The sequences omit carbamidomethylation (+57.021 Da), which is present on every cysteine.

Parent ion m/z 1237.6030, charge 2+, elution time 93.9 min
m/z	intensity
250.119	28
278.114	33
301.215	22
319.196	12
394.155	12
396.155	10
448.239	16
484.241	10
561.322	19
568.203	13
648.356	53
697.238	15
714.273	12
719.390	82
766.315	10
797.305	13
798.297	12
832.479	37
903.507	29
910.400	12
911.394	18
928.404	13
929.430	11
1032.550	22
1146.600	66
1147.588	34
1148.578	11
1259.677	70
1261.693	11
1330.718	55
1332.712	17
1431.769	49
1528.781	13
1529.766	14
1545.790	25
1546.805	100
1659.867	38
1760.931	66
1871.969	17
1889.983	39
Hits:
1) NYSGYETLN[Deamidated]TALNEAIASLETAK | 0.99
PTMs: deamidation on N9
Calculated monoisotopic mass: 2473.1860 Da
Mass error: +2.2 ppm
Cleavages seen: 17 of 22
Protein: Putative lipoprotein (PBR_0668, D8DZR1)
Protein positions: 370-392
Neutral mass: 2473.191 Da
Stretches of unproven order: N1-Y2, S3-Y5, T21-K23
Fragment assignments:
a2: 250.119
b2: 278.114
y3: 319.196
y4: 448.239
y5: 561.322
b5-NH3: 568.203
y6: 648.356
b6-NH3: 697.238
b6: 714.273
y7: 719.390
b7-H2O: 797.305
b7-NH3: 798.297
y8: 832.479
y9: 903.507
b8-H2O: 910.400
b8: 928.404
y10: 1032.550
y11: 1146.600
y12: 1259.677
y13: 1330.718
y14: 1431.769
y15-H2O: 1528.781
y15-NH3: 1529.766
y15: 1546.805
y16: 1659.867
y17: 1760.931
y18-H2O: 1871.969
y18: 1889.983

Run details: The origin of the sample is Segatella baroniae B14. Conditions of this sample: strain: B14; material: cells; medium: M2-B. For digestion, trypsin was used. The peptide ions were fragmented by HCD; the mass spectrometer was Q Exactive HF.